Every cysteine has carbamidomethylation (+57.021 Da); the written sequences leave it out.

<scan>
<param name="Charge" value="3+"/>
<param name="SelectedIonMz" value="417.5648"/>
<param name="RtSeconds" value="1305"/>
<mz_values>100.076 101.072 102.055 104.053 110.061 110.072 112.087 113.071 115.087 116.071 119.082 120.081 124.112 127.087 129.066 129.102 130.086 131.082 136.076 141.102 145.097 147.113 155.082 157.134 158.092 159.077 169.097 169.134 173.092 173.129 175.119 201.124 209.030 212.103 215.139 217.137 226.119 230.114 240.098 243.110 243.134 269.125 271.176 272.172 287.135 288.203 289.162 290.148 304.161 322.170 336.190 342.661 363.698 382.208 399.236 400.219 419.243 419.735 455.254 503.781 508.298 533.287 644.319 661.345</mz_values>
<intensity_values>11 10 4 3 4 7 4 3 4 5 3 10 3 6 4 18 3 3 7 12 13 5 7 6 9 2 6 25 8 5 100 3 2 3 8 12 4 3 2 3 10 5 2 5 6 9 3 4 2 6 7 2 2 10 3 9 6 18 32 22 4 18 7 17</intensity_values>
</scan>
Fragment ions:
  175.119 y1 +R
  272.172 y2 +P
  419.735 y8²⁺
  455.254 y9²⁺ +A
  503.781 y10²⁺ +P
  336.190 y10³⁺
  158.092 y1-NH3
  508.298 y4-NH3
  217.137 a2
  226.119 internal PAG
  243.110 internal GGQ
  101.072 imm. Q
  104.053 imm. M
  112.087 imm. R-NH3
ID: LMPAGGQAPRPR
Posterior probability: 90%
Next best: none in contention
Mods: none
Monoisotopic mass: 1249.6714 Da
Matched intensity: 42%
Bonds covered: 5 of 11
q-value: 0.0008
Observed mass: 1249.673 Da

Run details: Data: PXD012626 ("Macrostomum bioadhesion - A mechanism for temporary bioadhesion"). This one is from Macrostomum lignano. Recorded for this sample: strain: DV1. For digestion, trypsin was used. These are HCD spectra acquired on Q Exactive.